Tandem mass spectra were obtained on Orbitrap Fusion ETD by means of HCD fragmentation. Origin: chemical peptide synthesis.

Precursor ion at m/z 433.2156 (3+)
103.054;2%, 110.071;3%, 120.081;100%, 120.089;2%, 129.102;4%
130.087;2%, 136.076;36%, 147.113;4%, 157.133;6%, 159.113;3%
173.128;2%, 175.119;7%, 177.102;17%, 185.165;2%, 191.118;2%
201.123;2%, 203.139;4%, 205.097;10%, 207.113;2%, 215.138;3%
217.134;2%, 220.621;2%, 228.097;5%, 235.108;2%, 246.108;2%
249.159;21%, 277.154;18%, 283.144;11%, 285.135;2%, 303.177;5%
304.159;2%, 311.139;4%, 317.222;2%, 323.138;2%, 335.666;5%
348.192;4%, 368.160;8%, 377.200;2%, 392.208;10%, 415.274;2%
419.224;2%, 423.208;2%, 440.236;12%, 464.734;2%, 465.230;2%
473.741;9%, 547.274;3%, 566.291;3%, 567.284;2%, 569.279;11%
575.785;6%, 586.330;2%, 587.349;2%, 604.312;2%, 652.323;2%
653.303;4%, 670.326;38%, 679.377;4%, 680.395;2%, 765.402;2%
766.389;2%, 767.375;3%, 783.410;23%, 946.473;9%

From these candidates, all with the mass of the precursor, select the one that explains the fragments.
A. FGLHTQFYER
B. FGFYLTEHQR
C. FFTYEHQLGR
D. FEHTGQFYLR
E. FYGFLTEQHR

(B)
Series b and y, matched ions: 5 for A, 14 for B, 2 for C, 4 for D and 12 for E.

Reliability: 99%
Peak identities: 110.071 is imm(H), 120.081 is imm(F), 136.076 is imm(Y), 175.119 is y1, 177.102 is a2, 205.097 is b2, 215.138 is internal LT, 220.621 is y3++, 249.159 is internal YL-CO, 277.154 is internal YL, 283.144 is internal FY-CO, 303.177 is y2, 311.139 is internal FY, 335.666 is y5++, 368.160 is internal GFY, 392.208 is y6++, 423.208 is y3-NH3, 440.236 is y3, 464.734 is y7-H2O++, 465.230 is y7-NH3++, 473.741 is y7++, 547.274 is y8++, 569.279 is y4, 575.785 is y9++, 653.303 is y5-NH3, 670.326 is y5, 765.402 is y6-H2O, 766.389 is y6-NH3, 783.410 is y6, 946.473 is y7